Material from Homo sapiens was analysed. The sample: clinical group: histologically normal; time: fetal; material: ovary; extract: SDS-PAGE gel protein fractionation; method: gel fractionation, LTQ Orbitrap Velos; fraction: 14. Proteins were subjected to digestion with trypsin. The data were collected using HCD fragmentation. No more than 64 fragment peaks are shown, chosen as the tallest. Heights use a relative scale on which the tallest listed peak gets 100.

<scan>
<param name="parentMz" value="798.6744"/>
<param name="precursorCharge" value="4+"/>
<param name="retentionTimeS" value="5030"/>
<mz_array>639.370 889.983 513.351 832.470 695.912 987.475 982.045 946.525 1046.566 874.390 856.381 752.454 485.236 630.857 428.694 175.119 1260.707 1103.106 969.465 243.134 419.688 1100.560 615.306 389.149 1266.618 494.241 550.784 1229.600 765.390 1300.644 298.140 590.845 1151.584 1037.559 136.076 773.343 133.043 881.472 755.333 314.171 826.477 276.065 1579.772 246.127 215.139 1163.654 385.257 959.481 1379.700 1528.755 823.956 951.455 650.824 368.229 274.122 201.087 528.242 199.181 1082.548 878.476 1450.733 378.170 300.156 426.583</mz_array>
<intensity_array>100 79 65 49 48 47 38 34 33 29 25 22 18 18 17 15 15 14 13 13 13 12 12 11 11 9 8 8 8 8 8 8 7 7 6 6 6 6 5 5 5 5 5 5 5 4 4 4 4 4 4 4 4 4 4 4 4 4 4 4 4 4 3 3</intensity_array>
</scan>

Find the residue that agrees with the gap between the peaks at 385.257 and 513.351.
The interval measures 128.094 and matches lysine (K), residue mass 128.095.

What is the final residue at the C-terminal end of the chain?
Arginine, symbol R.

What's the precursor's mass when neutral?
3190.668 Da, where the mass equals 4 times (m/z − 1.00728).

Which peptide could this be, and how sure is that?
[Acetyl]-KDGNASGTTLLEALDC[Carbamidomethyl]ILPPTRPTDKPLR (confidence 99%)

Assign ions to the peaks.
133.04,imm. C(cam)
175.12,y_1
201.09,internal EA
215.14,internal TL
243.13,internal LE
246.13,internal C[Carbamidomethyl]I-CO
274.12,internal C[Carbamidomethyl]I
276.07,internal DC[Carbamidomethyl]
300.16,internal ALD
314.17,internal LEA
368.23,y_3-NH3
378.17,b_8-H2O(2+)
385.26,y_3
389.15,internal LDC[Carbamidomethyl]
426.58,y_11(3+)
428.69,b_9-H2O(2+)
485.24,b_10-H2O(2+)
494.24,b_10(2+)
513.35,y_4
528.24,b_5
550.78,b_11(2+)
590.85,y_10(2+)
615.31,b_12(2+)
630.86,y_11-NH3(2+)
639.37,y_11(2+)
650.82,b_13(2+)
695.91,y_12(2+)
752.45,y_13(2+)
755.33,b_8-H2O
773.34,b_8
823.96,y_14-NH3(2+)
826.48,y_7
832.47,y_14(2+)
856.38,b_9-H2O
874.39,b_9
881.47,y_15-NH3(2+)
889.98,y_15(2+)
946.53,y_16(2+)
959.48,a_10
969.47,b_10-H2O
982.05,y_17(2+)
987.48,b_10
1037.56,y_18-H2O(2+)
1046.57,y_18(2+)
1082.55,b_11-H2O
1100.56,b_11
1103.11,y_19(2+)
1163.65,y_10-NH3
1229.60,b_12
1260.71,y_22(2+)
1300.64,b_13
1528.76,b_15

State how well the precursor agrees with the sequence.
The calculated value is m/z 798.6737, and the resulting error is +0.9 ppm.

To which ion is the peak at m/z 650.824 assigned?
For m/z 650.824, the assignment is b_13(2+): the first 13 residues (KDGNASGTTLLEA), charge 2+.